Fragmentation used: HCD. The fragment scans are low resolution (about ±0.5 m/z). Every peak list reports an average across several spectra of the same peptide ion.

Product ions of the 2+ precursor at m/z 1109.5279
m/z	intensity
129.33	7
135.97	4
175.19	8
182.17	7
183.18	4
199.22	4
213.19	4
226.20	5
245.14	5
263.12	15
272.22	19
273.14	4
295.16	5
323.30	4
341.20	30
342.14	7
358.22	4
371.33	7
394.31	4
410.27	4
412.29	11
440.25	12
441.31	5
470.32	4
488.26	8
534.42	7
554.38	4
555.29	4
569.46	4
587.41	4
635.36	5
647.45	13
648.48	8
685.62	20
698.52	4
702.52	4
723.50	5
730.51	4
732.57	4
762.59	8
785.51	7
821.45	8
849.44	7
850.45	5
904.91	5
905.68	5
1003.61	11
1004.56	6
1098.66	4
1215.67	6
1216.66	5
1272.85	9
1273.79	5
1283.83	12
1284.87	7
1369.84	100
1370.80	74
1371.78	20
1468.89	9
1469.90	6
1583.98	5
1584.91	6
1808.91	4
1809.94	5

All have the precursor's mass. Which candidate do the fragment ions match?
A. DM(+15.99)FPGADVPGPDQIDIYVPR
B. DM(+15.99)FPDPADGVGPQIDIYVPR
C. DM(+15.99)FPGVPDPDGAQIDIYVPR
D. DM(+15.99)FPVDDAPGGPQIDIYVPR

A

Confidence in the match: 0.99
Marked peaks:
175.19  y1 +R
272.22  y2 +P
371.33  y3 +V
534.42  y4 +Y
647.45  y5 +I
762.59  y6 +D
1003.61  y8 +QI
1272.85  y11 +GPD
1369.84  y12 +P
685.62  y12++
1468.89  y13 +V
1583.98  y14 +D
1808.91  y17 +PGA
263.12  b2 +DM(+15.99)
410.27  b3 +F
635.36  b6 +PGA
849.44  b8 +DV
245.14  b2-H2O
821.45  a8
850.45  b8 13C
1004.56  y8 13C
1273.79  y11 13C
1370.80  y12 13C
1469.90  y13 13C
1584.91  y14 13C
1809.94  y17 13C